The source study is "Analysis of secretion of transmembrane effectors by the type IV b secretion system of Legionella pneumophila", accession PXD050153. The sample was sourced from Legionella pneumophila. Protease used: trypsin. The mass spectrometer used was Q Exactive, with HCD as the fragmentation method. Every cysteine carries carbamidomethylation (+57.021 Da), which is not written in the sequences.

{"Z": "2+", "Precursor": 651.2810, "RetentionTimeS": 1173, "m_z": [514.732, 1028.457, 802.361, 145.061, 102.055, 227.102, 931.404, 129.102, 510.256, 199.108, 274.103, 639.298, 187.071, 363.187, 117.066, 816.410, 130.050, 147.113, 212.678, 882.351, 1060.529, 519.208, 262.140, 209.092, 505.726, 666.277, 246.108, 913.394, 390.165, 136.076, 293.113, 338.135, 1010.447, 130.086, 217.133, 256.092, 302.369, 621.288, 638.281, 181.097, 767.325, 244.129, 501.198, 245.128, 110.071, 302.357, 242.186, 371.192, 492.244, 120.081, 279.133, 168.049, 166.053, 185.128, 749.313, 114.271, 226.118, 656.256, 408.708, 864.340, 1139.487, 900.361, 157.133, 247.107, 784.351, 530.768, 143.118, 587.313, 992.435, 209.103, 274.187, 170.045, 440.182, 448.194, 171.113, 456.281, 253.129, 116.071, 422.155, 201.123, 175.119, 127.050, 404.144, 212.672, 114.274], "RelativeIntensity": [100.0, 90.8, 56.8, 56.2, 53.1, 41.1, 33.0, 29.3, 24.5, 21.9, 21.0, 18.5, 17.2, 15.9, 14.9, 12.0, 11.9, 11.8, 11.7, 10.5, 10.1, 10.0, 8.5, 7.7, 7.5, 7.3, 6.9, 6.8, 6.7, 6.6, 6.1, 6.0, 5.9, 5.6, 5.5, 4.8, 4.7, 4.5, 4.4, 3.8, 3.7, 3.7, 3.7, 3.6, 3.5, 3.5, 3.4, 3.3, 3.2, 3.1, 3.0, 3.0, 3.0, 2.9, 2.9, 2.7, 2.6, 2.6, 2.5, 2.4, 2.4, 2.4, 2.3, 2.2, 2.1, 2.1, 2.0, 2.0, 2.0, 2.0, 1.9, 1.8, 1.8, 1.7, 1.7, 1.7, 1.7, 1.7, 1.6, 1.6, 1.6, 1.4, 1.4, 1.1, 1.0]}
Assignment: SGEPEYEFTDK 99%
Elemental formula: C57H80N12O23 | Precursor mass error: +1.2 ppm | Measured neutral mass: 1300.547 Da
Peaks accounted for: 102.055: immonium E; 117.066: a(2); 120.081: immonium F; 127.050: b(2)-H2O; 129.102: y(1)-H2O; 130.086: y(1)-NH3; 136.076: immonium Y; 145.061: b(2); 147.113: y(1); 187.071: GE internal; 199.108: EP-CO internal; 209.092: EP-H2O internal; 227.102: EP internal; 244.129: y(2)-H2O; 246.108: a(3); 256.092: b(3)-H2O; 262.140: y(2); 274.103: b(3); 293.113: EY internal; 363.187: y(3); 390.165: PEY internal; 404.144: EYE-H2O internal; 422.155: EYE internal; 440.182: YEF internal; 492.244: y(4)-H2O; 505.726: y(8)-H2O++; 510.256: y(4); 514.732: y(8)++; 519.208: EPEY internal; 621.288: y(5)-H2O; 639.298: y(5); 666.277: PEYEF internal; 767.325: PEYEFT internal; 784.351: y(6)-H2O; 802.361: y(6); 913.394: y(7)-H2O; 931.404: y(7); 1010.447: y(8)-H2O; 1028.457: y(8); 1139.487: y(9)-H2O